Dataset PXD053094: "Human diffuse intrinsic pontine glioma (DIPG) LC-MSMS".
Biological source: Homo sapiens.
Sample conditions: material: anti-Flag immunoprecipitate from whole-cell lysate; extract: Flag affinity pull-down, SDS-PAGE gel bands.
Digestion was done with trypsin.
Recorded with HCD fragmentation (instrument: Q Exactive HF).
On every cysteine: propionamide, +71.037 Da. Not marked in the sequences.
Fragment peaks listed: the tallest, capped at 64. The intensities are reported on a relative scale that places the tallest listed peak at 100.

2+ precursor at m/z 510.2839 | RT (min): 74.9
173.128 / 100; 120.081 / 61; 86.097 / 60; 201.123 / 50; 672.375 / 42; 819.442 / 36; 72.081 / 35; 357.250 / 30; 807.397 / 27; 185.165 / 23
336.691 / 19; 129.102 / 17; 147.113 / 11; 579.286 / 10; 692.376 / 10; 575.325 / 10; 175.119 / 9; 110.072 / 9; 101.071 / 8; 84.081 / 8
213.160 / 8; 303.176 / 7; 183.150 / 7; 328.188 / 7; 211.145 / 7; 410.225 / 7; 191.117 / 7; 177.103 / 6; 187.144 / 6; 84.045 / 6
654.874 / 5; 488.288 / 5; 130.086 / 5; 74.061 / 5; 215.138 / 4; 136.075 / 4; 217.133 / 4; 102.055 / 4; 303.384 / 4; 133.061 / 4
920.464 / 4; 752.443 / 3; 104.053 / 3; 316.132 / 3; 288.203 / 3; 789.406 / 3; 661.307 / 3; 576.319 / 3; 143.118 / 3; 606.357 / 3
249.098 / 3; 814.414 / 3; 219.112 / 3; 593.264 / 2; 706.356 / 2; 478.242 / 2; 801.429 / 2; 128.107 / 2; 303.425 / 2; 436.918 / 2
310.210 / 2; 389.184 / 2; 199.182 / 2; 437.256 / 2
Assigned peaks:
147.113 y1 +K
357.250 y3 +PI
488.288 y4 +M
575.325 y5 +S
672.375 y6 +P
336.691 y6^2
819.442 y7 +F
410.225 y7^2
201.123 b2 +TV
129.102 y1-18
130.086 y1-17
801.429 y7-18
74.061 a1
173.128 a2
183.150 int PI-28
211.145 int PI
316.132 int PSM
72.081 imm V
84.081 imm K-17
86.097 imm L/I
104.053 imm M
120.081 imm F
Assignment: TVFPSMPIK - 99%
PTMs: none | Mass error: +1.1 ppm | Explained intensity: 70% | Species: Homo sapiens | Measured neutral mass: 1018.553 Da | Residues the ladder does not order: T1-V2, P7-I8